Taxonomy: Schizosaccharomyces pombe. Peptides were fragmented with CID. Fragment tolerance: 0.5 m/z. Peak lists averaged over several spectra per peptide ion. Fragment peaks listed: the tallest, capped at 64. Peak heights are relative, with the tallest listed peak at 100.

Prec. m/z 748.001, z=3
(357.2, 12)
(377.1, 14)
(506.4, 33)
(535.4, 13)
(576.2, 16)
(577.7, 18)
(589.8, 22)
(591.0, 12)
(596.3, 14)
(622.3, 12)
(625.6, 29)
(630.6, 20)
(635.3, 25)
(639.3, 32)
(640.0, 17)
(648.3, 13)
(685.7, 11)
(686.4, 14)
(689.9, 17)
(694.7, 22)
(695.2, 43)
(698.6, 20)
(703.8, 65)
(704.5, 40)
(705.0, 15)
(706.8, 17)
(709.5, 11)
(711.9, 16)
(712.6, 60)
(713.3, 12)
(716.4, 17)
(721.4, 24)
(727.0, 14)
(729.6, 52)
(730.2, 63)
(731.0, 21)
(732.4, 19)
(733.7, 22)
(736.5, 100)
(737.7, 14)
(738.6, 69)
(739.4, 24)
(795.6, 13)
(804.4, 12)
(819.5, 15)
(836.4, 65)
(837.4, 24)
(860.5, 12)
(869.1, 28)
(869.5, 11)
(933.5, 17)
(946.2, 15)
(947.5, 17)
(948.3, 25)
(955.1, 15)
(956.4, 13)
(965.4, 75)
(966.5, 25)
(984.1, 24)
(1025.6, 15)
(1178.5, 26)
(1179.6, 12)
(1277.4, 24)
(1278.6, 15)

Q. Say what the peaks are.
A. 377.1 [y3 +TTR]; 506.4 [y4 +E]; 635.3 [y5 +E]; 836.4 [y7 +SN]; 965.4 [y8 +E]; 729.6 [y12^2+]; 955.1 [y16^2+]; 648.3 [b6]; 1178.5 [b10]; 589.8 [b10^2+]; 639.3 [b11^2+ +V]; 703.8 [b12^2+ +E]; 804.4 [b14^2+ +SN]; 869.1 [b15^2+ +E]; 933.5 [b16^2+ +E]; 984.1 [b17^2+ +T]; 1025.6 [b18-H2O^2+]; 837.4 [y7 isotope]; 966.5 [y8 isotope]; 1179.6 [b10 isotope]

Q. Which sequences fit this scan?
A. YGINSIHDDYVESNEETTR
Match probability: 0.99
Alternatives: none close

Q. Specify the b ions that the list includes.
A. b6, b10, b11, b12, b14, b15, b16 and b17.

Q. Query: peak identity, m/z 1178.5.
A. The ion b10 accounts for m/z 1178.5: the first 10 residues (YGINSIHDDY), charge 1+.

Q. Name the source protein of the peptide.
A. Putative transcription initiation factor TFIID 111 kDa subunit (SPAC2G11.14, Q09813), residues 819 to 837.

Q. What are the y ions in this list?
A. y3, y4, y5, y7, y8, y12 and y16.